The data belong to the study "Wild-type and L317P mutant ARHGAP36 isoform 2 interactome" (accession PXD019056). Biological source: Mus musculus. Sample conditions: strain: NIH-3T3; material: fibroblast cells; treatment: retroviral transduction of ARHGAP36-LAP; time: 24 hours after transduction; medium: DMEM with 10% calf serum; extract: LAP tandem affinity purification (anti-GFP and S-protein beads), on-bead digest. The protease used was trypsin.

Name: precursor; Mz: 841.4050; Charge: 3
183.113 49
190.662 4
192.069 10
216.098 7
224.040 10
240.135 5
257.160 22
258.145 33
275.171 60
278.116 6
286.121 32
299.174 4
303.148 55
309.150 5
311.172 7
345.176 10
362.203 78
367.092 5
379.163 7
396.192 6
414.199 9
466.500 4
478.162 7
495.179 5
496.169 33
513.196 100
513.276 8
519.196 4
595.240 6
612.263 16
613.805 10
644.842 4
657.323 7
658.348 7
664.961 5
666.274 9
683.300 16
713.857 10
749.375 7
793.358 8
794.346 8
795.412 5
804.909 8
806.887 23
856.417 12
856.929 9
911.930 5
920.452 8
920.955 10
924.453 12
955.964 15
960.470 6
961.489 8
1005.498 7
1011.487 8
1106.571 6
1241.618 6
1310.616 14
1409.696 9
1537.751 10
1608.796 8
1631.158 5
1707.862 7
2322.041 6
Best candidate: C[+71.0371]KPVNTFVHESLADVQAVC[+47.9847]SQK
Confidence: probable, 90%
Elemental formula: C106H172N30O37S2
Calculated mass: 2521.1941 Da
Precursor error: -0.4 ppm
Matched intensity: 70%
Cleavages seen: 12 of 21
From protein: Ribonuclease pancreatic (RNASE1, P61823)
Precursor neutral mass: 2521.193 Da
Order not fixed by the main ion series: C1-K2, P3-E10, Q21-K22
Ions assigned: 216.098: int(NT) | 257.160: y2-H2O | 258.145: y2-NH3 | 275.171: y2 | 286.121: b2-NH3 | 303.148: b2 | 311.172: int(PVN) | 345.176: y3-NH3 | 362.203: y3 | 367.092: int(C[+47.9847]SQ) | 414.199: int(ADVQ) | 495.179: y4-H2O | 496.169: y4-NH3 | 513.196: y4 | 595.240: y5-NH3 | 612.263: y5 | 613.805: b10^2 | 657.323: b11^2 | 666.274: y6-NH3 | 683.300: y6 | 713.857: b12^2 | 749.375: b13^2 | 793.358: y7-H2O | 806.887: b14^2 | 856.417: b15^2 | 911.930: b16-NH3^2 | 920.452: b16^2 | 920.955: b16^2 M+1 | 955.964: b17^2 | 1005.498: b18^2 | 1409.696: b12-NH3